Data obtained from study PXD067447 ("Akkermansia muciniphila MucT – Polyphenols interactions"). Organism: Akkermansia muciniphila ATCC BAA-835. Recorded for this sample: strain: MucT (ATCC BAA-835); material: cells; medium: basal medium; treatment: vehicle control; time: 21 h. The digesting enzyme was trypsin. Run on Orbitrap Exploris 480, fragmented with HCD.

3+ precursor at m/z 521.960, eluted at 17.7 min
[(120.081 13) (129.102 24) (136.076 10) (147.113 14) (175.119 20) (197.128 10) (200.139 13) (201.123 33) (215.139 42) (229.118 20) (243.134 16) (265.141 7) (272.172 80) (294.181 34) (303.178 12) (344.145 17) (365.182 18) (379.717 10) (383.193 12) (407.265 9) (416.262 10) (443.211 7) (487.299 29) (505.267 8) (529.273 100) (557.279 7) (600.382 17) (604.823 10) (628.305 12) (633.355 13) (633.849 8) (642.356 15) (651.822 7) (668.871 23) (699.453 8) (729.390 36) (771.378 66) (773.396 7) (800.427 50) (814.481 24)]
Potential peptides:
- NLAYADGLRVSTRK (possible, 60%)
Fragment ions: 129.102 = y1-H2O | 136.076 = imm(Y) | 147.113 = y1 | 200.139 = a2 | 633.355 = y11++ | 668.871 = y12++
Another precursor seems to contribute: ELASLPEQR, 2+, precursor 521.78. Ions: 175.119 = y1 | 243.134 = b2 | 303.178 = y2 | 529.273 = y4 | 642.356 = y5 | 729.390 = y6 | 800.427 = y7